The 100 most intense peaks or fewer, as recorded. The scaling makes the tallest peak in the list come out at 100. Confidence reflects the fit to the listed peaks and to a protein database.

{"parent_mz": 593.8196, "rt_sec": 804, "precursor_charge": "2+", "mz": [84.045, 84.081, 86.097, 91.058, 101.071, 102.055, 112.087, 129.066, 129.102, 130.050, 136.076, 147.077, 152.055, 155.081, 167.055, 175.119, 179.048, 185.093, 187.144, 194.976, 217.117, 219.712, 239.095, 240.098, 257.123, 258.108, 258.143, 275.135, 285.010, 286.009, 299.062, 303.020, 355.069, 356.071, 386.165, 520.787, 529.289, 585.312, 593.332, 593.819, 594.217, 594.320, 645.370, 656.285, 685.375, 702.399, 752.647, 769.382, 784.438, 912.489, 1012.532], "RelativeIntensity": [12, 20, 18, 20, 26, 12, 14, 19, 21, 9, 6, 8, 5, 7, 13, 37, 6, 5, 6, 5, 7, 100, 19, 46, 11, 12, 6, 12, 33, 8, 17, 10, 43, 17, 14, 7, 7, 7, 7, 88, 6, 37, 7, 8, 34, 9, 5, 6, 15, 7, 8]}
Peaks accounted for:
* 175.119 = y1
* 645.370 = y5
* 702.399 = y6
* 529.289 = y9++
* 130.050 = b1
* 258.108 = b2
* 386.165 = b3
* 656.285 = b6
* 1012.532 = b9
* 685.375 = y6-NH3
* 784.438 = y7-NH3
* 912.489 = y8-NH3
* 520.787 = y9-NH3++
* 240.098 = b2-H2O
* 102.055 = a1
* 585.312 = parent-NH3++
* 593.819 = parent++
* 84.045 = immonium Q-NH3
* 86.097 = immonium L/I
* 101.071 = immonium Q
* 112.087 = immonium R-NH3
* 594.320 = parent++ M+1
Leading candidate: [+42.0106]-SQQVGNSIRR [secure]
Precursor mass error: +2.7 ppm | Share of listed intensity explained: 49% | Protein match: GTP-binding protein RHO1 (RHO1, P06780) | Position in protein: 2-11 | Organism: Saccharomyces cerevisiae | Order taken from the database: S7-R9

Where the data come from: Sample from Saccharomyces cerevisiae. Sample conditions: strain: BY4741; material: anti-HA immunoprecipitate of cell lysate; genotype: rub1 deletion expressing HA-tagged yeast Rub1; treatment: anti-HA immunoprecipitation; medium: YPD; extract: in-gel tryptic digest. The digest was prepared with trypsin. Instrument and fragmentation method: Q Exactive HF, HCD.